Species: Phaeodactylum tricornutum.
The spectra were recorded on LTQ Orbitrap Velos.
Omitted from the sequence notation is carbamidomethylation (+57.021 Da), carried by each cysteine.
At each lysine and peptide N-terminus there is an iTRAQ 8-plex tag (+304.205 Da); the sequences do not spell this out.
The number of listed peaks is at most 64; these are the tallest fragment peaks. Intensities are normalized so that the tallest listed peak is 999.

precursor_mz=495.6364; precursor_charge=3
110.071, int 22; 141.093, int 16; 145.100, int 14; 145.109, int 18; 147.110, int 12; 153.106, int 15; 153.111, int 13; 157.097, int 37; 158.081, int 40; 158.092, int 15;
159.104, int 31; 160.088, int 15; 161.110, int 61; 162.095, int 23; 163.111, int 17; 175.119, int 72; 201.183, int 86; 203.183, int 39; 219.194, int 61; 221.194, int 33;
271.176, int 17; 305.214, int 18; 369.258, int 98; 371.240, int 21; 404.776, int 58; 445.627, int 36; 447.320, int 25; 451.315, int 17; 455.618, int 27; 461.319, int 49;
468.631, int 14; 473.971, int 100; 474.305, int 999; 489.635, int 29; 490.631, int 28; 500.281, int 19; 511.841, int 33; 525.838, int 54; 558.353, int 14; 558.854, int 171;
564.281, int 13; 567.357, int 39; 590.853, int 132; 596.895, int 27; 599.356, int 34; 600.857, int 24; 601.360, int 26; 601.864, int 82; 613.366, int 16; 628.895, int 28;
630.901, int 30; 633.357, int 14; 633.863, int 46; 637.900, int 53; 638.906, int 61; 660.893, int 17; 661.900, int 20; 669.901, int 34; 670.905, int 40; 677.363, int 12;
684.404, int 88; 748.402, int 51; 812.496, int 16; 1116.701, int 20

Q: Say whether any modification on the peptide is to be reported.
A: Yes. What should be reported: oxidation on M5.

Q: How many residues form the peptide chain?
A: 7 residues.

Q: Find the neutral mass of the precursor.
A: A neutral mass of 1483.887 Da follows from (m/z − 1.00728) × 3.

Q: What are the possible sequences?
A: KAIEM[Oxidation]IR, confident, 99%

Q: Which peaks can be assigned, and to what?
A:
474.305,precursor-CH4SO^3
590.853,b5-NH3^2
369.258,b1^2
684.404,y6-CH4SO
175.119,y1
404.776,b2^2
525.838,b4^2
748.402,y6
461.319,b3^2
599.356,b5^2
489.635,precursor-H2O^3
371.240,y3-CH4SO
500.281,y4-CH4SO
305.214,whole tag
271.176,y2-NH3
613.366,y5-CH4SO
158.092,y1-NH3
564.281,y4
677.363,y5